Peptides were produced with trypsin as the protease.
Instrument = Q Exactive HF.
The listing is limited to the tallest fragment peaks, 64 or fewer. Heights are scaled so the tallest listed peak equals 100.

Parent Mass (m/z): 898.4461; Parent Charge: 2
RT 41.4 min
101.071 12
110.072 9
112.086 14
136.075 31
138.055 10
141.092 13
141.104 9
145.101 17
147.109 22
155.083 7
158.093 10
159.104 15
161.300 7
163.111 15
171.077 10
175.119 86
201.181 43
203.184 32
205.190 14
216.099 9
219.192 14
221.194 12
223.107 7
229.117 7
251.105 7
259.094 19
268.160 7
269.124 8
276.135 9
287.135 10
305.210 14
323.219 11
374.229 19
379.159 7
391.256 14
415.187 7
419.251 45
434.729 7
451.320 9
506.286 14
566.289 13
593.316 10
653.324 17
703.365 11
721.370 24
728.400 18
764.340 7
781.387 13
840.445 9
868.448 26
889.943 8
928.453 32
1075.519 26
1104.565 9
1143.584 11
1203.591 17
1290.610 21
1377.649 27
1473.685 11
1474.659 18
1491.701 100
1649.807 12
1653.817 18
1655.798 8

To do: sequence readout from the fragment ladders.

Neutral mass 1794.878 Da (precursor m/z 898.4461, 2+).

y series, reading in from the C-terminus, initial value water plus a proton (19.018):
y1 175.119: +156.101 = R
y(n) 566.289: +391.170 = a gap of unknown composition
y(n) 653.324: +87.035 = S
y(n) 781.387: +128.063 = Q
y(n) 928.453: +147.066 = F
y(n) 1075.519: +147.066 = F
y(n) 1203.591: +128.072 = Q
y(n) 1290.610: +87.019 = S
y(n) 1377.649: +87.039 = S
Gap between the last y ion and the whole peptide (MH+): 418.24 = N with the terminal +304.21

The b ladder begins at 1.007 (a proton) and is read from the N-terminus:
b1 419.251: +418.244 = N with the terminal +304.21
b2 506.286: +87.035 = S
b3 593.316: +87.030 = S
b4 721.370: +128.054 = Q
b5 868.448: +147.078 = F
b7 1143.584: +275.136 = a gap that could be F + Q

Together the steps give (itraq8)-NSSQFFQS{391.170}R, with each open stretch written as its mass.

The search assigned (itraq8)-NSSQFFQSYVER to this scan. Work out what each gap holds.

391.170 Da is YVE, whose residues add up to 391.174.
The whole peptide comes to 1794.884 Da, against 1794.878 measured.

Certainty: 99%
Fragment matches:
  101.071 imm Q
  112.086 imm R-NH3
  136.075 imm Y
  158.093 y1-NH3
  175.119 y1
  216.099 internal SQ
  229.117 internal VE
  276.135 internal QF
  287.135 y2-NH3
  305.210 intact tag
  379.159 internal QSY
  391.256 a1
  419.251 b1
  506.286 b2
  566.289 y4
  593.316 b3
  653.324 y5
  703.365 b4-H2O
  721.370 b4
  781.387 y6
  840.445 a5
  868.448 b5
  889.943 prec-NH3++
  928.453 y7
  1075.519 y8
  1143.584 b7
  1203.591 y9
  1290.610 y10
  1377.649 y11